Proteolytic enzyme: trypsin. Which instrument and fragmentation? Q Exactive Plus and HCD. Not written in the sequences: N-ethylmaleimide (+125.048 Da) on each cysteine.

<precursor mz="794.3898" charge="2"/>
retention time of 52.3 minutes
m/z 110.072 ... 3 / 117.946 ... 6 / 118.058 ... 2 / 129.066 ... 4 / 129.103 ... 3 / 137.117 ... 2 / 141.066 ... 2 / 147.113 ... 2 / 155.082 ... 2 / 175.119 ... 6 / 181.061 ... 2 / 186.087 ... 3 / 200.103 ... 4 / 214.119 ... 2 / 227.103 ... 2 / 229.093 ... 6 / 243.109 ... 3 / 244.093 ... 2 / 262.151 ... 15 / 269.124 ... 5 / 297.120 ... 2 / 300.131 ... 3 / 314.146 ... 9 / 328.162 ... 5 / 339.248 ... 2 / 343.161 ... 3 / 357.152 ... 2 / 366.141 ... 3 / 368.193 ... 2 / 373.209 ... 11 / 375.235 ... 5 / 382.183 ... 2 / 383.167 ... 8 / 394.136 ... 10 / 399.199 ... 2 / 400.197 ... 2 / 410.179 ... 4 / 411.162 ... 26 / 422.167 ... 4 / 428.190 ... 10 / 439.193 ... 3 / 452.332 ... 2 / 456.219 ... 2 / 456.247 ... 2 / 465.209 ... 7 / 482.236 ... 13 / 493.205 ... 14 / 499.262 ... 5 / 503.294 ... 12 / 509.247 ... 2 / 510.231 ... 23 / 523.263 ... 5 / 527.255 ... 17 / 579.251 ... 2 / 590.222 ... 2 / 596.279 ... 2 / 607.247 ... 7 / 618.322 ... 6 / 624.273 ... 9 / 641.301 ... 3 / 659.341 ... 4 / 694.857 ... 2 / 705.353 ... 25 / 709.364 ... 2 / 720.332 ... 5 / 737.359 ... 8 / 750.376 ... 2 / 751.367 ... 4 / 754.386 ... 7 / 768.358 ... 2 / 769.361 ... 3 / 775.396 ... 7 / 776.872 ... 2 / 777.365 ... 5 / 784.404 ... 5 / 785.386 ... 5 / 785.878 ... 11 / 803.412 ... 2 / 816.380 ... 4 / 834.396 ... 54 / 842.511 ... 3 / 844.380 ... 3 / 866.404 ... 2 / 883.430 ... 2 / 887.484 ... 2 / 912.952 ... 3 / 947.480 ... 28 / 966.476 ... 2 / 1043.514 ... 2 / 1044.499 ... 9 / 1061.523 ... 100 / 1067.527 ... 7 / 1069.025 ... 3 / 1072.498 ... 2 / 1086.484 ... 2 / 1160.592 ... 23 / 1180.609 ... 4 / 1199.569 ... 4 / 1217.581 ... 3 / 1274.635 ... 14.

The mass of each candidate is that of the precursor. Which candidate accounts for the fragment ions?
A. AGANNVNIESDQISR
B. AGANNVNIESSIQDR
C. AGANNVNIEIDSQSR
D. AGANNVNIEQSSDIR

The answer is A.

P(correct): 99%
Annotation:
ion	m/z
y1	175.119
y2	262.151
y3	375.235
y4	503.294
y5	618.322
y6	705.353
y7	834.396
y8	947.480
y9	1061.523
y10	1160.592
y11	1274.635
b2	129.066
b3	200.103
b4	314.146
b5	428.190
b6	527.255
b7	641.301
b8	754.386
b9	883.430
y7-H2O	816.380
y9-H2O	1043.514
y9-NH3	1044.499
b4-NH3	297.120
b5-H2O	410.179
b5-NH3	411.162
b6-H2O	509.247
b6-NH3	510.231
b7-NH3	624.273
b8-NH3	737.359
b9-NH3	866.404
a5	400.197
a6	499.262
p-H2O++	785.386
p-NH3++	785.878
internal AN	186.087
internal NV	214.119
internal NN	229.093
internal GAN	243.109
internal DQ	244.093
internal ANN	300.131
internal NNV	328.162
internal GANN	357.152
internal ANNV	399.199
internal VNIE	456.247